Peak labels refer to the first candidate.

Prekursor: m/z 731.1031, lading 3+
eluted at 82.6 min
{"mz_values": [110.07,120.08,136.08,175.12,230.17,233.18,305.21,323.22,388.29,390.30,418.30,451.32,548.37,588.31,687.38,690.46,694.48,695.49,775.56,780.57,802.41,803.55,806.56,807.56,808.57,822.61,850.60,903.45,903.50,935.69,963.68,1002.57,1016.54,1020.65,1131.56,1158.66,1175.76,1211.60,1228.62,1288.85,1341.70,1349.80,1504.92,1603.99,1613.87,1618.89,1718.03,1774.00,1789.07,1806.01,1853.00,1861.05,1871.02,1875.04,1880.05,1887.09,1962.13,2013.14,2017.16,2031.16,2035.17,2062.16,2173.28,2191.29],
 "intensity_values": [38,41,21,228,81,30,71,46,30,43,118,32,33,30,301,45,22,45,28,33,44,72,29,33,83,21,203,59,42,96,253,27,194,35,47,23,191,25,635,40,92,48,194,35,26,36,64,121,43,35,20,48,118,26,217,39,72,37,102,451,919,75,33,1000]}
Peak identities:
y1 +R: 175.12
y5: 588.31
y6 +V: 687.38
y7 +D: 802.41
y8 +T: 903.45
y9 +L: 1016.54
y10 +D: 1131.56
y11 +P: 1228.62
y12 +I: 1341.70
y13 +K(tmtpro): 1774.00
b1 +(tmtpro)-I: 418.30
b2 +K(tmtpro): 850.60
b3 +I: 963.68
b5 +PD: 1175.76
b6 +L: 1288.85
b8 +TD: 1504.92
b9 +V: 1603.99
b10 +N: 1718.03
b11 +A: 1789.07
y11-NH3: 1211.60
a1: 390.30
a2: 822.61
a3: 935.69
p: 2191.29
whole tag: 305.21
Possible peptides: {"(tmtpro)-IK(tmtpro)IPDLTDVNAIDR": "99%"}
Modifications: a TMTpro tag on the N-terminus and a TMTpro tag on K2
Molecular formula: C85[13C]14H169N21[15N]4O29
Calculated monoisotopic mass: 2190.2869 Da
Intensity explained: 57%
Backbone bonds with an ion: 12 of 13
Organism: Rattus norvegicus
Measured neutral mass: 2190.287 Da

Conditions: organism=Rattus norvegicus. Experimental condition: material: hippocampus; time: young adult (8 weeks old at start); tmt mix: ethanol gavage and water gavage rats; fraction: 12. Proteolysis: trypsin. Instrument of acquisition: Q Exactive HF.